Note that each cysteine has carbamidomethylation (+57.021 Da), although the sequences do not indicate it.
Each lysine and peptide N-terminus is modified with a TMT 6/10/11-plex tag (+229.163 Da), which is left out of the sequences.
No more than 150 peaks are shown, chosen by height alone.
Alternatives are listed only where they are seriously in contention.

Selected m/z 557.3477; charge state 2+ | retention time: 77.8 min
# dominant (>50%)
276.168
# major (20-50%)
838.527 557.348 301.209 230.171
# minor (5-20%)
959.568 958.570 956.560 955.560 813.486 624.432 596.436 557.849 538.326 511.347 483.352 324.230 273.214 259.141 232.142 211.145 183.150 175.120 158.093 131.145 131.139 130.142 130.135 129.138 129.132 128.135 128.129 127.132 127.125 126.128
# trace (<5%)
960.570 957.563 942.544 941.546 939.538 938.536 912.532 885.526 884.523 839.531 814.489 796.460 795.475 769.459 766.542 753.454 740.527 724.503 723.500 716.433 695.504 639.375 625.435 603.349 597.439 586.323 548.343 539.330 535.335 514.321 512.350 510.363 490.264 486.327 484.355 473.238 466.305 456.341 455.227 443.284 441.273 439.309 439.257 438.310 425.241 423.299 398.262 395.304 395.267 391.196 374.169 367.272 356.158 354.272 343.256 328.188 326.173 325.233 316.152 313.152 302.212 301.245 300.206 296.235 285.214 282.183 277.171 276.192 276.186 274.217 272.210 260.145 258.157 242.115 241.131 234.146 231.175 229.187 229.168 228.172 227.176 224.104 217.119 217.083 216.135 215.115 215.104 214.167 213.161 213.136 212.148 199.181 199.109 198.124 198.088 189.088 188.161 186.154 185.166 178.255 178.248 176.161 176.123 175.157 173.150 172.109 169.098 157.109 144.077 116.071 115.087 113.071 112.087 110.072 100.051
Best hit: APLIVDTR (99%)
Chemical formula: C47[13C]4H89N12[15N]O14; Mass error: +4.7 ppm; Share of listed intensity explained: 83%; From protein: Nucleotide sugar dehydrogenase (Dhaf_4504, B8FWK7); Species: Desulfitobacterium hafniense; Order not shown by the fragments: none
Explained peaks:
276.168  y2
838.527  b6
230.171  cleaved tag
301.209  b1
557.348  precursor 2+
813.486  y7
511.347  b3
624.432  b4
273.214  a1
175.120  y1
211.145  PL internal
324.230  PLI internal
259.141  y2-NH3
130.135  reporter ion
130.142  reporter ion
131.139  reporter ion
129.132  reporter ion
129.138  reporter ion
131.145  reporter ion
183.150  PL-CO internal
126.128  reporter ion
128.129  reporter ion
127.132  reporter ion
596.436  a4
158.093  y1-NH3
483.352  a3
557.849  precursor 2+ isotope
538.326  PLIVD internal
127.125  reporter ion
128.135  reporter ion
723.500  b5
839.531  b6 isotope
277.171  y2 isotope
814.489  y7 isotope
398.262  b2
374.169  y3-NH3
258.157  y2-H2O
603.349  y5
423.299  PLIV internal
625.435  b4 isotope
512.350  b3 isotope
796.460  y7-NH3
716.433  y6
391.196  y3
490.264  y4
112.087  imm R-NH3
328.188  IVD internal
473.238  y4-NH3
217.083  DT internal
302.212  b1 isotope
548.343  precursor-H2O 2+
231.175  cleaved tag isotope
215.104  VD internal
157.109  y1-H2O
724.503  b5 isotope
189.088  DT-CO internal
199.181  LI-CO internal
539.330  PLIVD internal isotope
795.475  y7-H2O
695.504  a5
227.176  LI internal
185.166  IV-CO internal
274.217  a1 isotope
212.148  PL internal isotope
597.439  a4 isotope
213.161  IV internal
325.233  PLI internal isotope
586.323  y5-NH3
484.355  a3 isotope
441.273  LIVD internal
316.152  VDT internal
639.375  PLIVDT internal
260.145  y2-NH3 isotope
176.123  y1 isotope

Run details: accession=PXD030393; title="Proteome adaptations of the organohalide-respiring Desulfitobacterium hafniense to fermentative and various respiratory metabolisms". Source organism: Desulfitobacterium hafniense DCB-2. Experimental condition: strain: DCB-2; material: cells; extract: OFF-Gel peptide fraction; fraction: 04. The proteins had been digested by trypsin. Instrument: Orbitrap Fusion Lumos (fragmentation by HCD).